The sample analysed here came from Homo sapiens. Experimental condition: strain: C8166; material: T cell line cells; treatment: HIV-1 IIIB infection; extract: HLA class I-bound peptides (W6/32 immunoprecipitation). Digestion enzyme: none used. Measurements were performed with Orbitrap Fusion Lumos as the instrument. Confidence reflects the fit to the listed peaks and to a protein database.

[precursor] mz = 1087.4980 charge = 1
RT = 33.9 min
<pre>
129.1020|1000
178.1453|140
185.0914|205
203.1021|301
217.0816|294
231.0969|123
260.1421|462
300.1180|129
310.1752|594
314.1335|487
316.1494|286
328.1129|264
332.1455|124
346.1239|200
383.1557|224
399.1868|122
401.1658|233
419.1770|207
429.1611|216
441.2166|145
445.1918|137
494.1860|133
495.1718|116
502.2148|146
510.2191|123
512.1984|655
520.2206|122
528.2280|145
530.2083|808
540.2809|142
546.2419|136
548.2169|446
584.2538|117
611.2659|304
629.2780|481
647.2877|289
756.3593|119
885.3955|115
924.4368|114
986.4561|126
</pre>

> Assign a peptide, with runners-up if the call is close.
#1 TTESEVMKY: 99%

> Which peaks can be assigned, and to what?
310.1752: y2; 441.2166: y3; 540.2809: y4; 756.3593: y6; 885.3955: y7; 986.4561: y8; 203.1021: b2; 332.1455: b3; 419.1770: b4; 548.2169: b5; 647.2877: b6; 401.1658: b4-H2O; 530.2083: b5-H2O; 629.2780: b6-H2O; 520.2206: a5; 316.1494: int. SEV; 328.1129: int. ESE-H2O; 346.1239: int. ESE; 445.1918: int. ESEV

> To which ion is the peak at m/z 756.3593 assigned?
m/z 756.3593 is due to y6, that is, the last 6 residues (SEVMKY), charge 1+.

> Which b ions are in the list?
b2, b3, b4, b5 and b6.

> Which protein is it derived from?
C-1-tetrahydrofolate synthase, cytoplasmic (MTHFD1, P11586), residues 76 to 84.

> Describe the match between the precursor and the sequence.
Taking 1087.4976 as the calculated m/z, the error equals +0.4 ppm.